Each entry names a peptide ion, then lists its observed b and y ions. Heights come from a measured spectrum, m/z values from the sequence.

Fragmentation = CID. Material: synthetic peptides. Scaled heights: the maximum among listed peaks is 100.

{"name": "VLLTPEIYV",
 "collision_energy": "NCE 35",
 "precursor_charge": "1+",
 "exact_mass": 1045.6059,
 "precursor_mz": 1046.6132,
 "ions": [[326.2438, 1, "b_3"], [394.2336, 2, "y_3"], [427.2915, 4, "b_4"], [523.2762, 1, "y_4"], [524.3442, 2, "b_5"], [620.3290, 100, "y_5"], [653.3868, 25, "b_6"], [721.3767, 29, "y_6"], [766.4709, 68, "b_7"], [834.4608, 10, "y_7"], [929.5342, 49, "b_8"], [947.5448, 1, "y_8"]]}

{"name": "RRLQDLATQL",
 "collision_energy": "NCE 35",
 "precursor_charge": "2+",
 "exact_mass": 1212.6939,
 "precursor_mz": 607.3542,
 "ions": [[260.1605, 7, "y_2"], [313.2095, 4, "b_2"], [335.1932, 55, "b_5++"], [361.2082, 11, "y_3"], [391.7352, 9, "b_6++"], [426.2935, 3, "b_3"], [427.2538, 16, "b_7++"], [432.2453, 4, "y_4"], [477.7776, 14, "b_8++"], [529.3036, 3, "y_9++"], [541.8069, 100, "b_9++"], [545.3293, 22, "y_5"], [554.3521, 9, "b_4"], [660.3563, 1, "y_6"], [669.3791, 67, "b_5"], [782.4631, 2, "b_6"], [788.4149, 1, "y_7"], [853.5002, 2, "b_7"], [901.4989, 1, "y_8"], [954.5479, 1, "b_8"], [1057.6000, 2, "y_9"], [1082.6066, 1, "b_9"]]}

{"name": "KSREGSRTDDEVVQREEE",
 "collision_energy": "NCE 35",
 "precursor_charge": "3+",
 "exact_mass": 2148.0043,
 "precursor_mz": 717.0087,
 "ions": [[251.1426, 1, "b_4++"], [277.1030, 1, "y_2"], [281.6270, 1, "y_4++"], [323.1694, 1, "b_6++"], [372.2354, 4, "b_3"], [395.1905, 1, "y_6++"], [401.2199, 6, "b_7++"], [406.1456, 1, "y_3"], [451.7438, 4, "b_8++"], [501.2780, 11, "b_4"], [509.2460, 61, "y_8++"], [509.2572, 61, "b_9++"], [558.2994, 39, "b_5"], [562.2467, 6, "y_4"], [566.7595, 100, "y_9++"], [566.7707, 100, "b_10++"], [624.2729, 1, "y_10++"], [631.2920, 31, "b_11++"], [645.3315, 14, "b_6"], [674.7968, 6, "y_11++"], [680.8262, 7, "b_12++"], [690.3053, 10, "y_5"], [730.3604, 5, "b_13++"], [752.8474, 1, "y_12++"], [789.3737, 17, "y_6"], [794.3897, 15, "b_14++"], [796.3633, 2, "y_13++"], [801.4326, 1, "b_7"], [824.8741, 17, "y_14++"], [872.4402, 4, "b_15++"], [888.4421, 26, "y_7"], [889.3954, 26, "y_15++"], [902.4802, 2, "b_8"], [936.9615, 1, "b_16++"], [967.4459, 2, "y_16++"], [1001.4828, 3, "b_17++"], [1010.9620, 1, "y_17++"], [1017.4847, 79, "y_8"], [1017.5072, 79, "b_9"], [1132.5117, 39, "y_9"], [1132.5342, 39, "b_10"], [1247.5386, 2, "y_10"], [1261.5768, 1, "b_11"], [1348.5863, 2, "y_11"], [1459.7135, 1, "b_13"], [1587.7721, 1, "b_14"]]}

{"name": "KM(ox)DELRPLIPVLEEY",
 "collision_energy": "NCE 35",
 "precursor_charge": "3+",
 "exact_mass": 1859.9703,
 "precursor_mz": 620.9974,
 "ions": [[182.0812, 6, "y_1"], [196.0859, 1, "b_3++"], [276.1376, 1, "b_2"], [311.1237, 7, "y_2"], [317.1493, 1, "b_5++"], [391.1646, 1, "b_3"], [395.1998, 1, "b_6++"], [440.1664, 5, "y_3"], [500.2682, 1, "b_8++"], [520.2072, 1, "b_4"], [553.2504, 5, "y_4"], [605.3367, 1, "b_10++"], [614.8505, 1, "y_10++"], [633.2913, 1, "b_5"], [652.3188, 1, "y_5"], [654.8708, 20, "b_11++"], [671.3925, 1, "y_11++"], [711.4129, 33, "b_12++"], [749.3716, 23, "y_6"], [775.9342, 62, "b_13++"], [789.3923, 1, "b_6"], [793.4272, 1, "y_13++"], [840.4554, 100, "b_14++"], [862.4557, 1, "y_7"], [866.9449, 1, "y_14++"], [886.4451, 1, "b_7"], [975.5397, 1, "y_8"], [999.5292, 1, "b_8"], [1072.5925, 1, "y_9"], [1112.6133, 1, "b_9"], [1209.6660, 1, "b_10"], [1228.6936, 1, "y_10"]]}

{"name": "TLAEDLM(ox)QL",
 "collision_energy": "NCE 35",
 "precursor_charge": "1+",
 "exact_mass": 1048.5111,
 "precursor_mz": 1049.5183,
 "ions": [[407.1959, 32, "y_3"], [415.2187, 1, "b_4"], [520.2800, 14, "y_4"], [530.2457, 6, "b_5"], [635.3069, 16, "y_5"], [643.3297, 22, "b_6"], [764.3495, 18, "y_6"], [790.3651, 51, "b_7"], [835.3866, 54, "y_7"], [918.4237, 100, "b_8"], [948.4706, 1, "y_8"]]}

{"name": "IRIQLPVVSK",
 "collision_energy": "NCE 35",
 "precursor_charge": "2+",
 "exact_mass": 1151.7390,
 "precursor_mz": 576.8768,
 "ions": [[234.1448, 36, "y_2"], [265.1708, 1, "y_5++"], [270.1924, 4, "b_2"], [312.7132, 1, "b_5++"], [333.2133, 22, "y_3"], [361.2396, 19, "b_6++"], [383.2765, 4, "b_3"], [410.7738, 6, "b_7++"], [432.2816, 3, "y_4"], [442.2842, 1, "y_8++"], [460.3080, 5, "b_8++"], [503.8240, 7, "b_9++"], [511.3351, 16, "b_4"], [520.3348, 2, "y_9++"], [529.3344, 29, "y_5"], [624.4191, 44, "b_5"], [642.4185, 6, "y_6"], [721.4719, 3, "b_6"], [770.4771, 2, "y_7"], [820.5403, 74, "b_7"], [883.5612, 11, "y_8"], [919.6088, 100, "b_8"], [1006.6407, 24, "b_9"], [1039.6622, 1, "y_9"]]}